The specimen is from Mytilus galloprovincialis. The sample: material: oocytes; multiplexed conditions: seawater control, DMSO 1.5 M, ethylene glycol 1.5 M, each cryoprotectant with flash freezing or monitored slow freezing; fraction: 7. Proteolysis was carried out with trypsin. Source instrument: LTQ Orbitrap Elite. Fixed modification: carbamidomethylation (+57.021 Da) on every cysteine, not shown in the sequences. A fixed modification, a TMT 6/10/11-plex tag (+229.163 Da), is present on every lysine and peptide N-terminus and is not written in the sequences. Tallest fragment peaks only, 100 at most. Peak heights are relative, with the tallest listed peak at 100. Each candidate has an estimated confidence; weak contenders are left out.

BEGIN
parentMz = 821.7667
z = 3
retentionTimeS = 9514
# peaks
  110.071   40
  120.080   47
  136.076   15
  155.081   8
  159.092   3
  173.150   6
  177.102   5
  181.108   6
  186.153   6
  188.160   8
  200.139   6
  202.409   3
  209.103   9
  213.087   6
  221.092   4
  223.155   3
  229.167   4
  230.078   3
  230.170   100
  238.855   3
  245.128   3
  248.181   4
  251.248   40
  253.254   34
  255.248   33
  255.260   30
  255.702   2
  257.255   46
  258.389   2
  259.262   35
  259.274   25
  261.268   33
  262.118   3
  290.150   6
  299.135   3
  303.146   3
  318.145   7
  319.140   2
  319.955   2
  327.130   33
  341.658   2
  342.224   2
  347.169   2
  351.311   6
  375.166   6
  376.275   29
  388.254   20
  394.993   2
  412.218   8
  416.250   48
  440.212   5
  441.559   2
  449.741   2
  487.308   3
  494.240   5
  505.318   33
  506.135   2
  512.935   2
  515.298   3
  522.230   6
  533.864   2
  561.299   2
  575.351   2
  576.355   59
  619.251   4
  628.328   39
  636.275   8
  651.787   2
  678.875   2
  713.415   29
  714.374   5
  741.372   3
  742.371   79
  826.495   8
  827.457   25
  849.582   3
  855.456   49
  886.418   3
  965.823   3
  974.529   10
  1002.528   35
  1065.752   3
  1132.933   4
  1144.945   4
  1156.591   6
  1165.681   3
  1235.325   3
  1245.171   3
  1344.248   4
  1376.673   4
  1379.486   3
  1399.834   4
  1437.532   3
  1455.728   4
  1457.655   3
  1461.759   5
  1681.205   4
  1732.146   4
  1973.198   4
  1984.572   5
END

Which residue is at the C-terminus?
That is lysine (K).

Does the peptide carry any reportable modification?
None.

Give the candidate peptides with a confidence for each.
  WPDNIFPGYGFNLHAEK, 0.99

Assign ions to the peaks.
376.275 y1; 505.318 y2; 576.355 y3; 713.415 y4; 826.495 y5; 1461.759 y11; 416.250 b1; 628.328 b3; 742.371 b4; 855.456 b5; 1002.528 b6; 1156.591 b8; 1376.673 b10; 487.308 y2-H2O; 388.254 a1; 714.374 a4; 827.457 a5; 974.529 a6; 155.081 int PG; 181.108 int HA-CO; 209.103 int HA; 213.087 int PD; 221.092 int GY; 230.078 int DN; 245.128 int FP; 262.118 int FN; 318.145 int PGY; 319.140 int GFN; 327.130 int PDN; 375.166 int PGYG; 440.212 int PDNI; 636.275 int PGYGFN; 110.071 H immonium; 120.080 F immonium; 136.076 Y immonium; 159.092 W immonium; 230.170 cleaved tag

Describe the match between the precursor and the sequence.
Theory gives m/z 821.7669; the error is then -0.2 ppm.

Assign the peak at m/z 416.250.
The peak at m/z 416.250 is assigned to b1, which represents the first residue (W), charge 1+.

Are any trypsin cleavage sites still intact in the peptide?
No missed cleavages.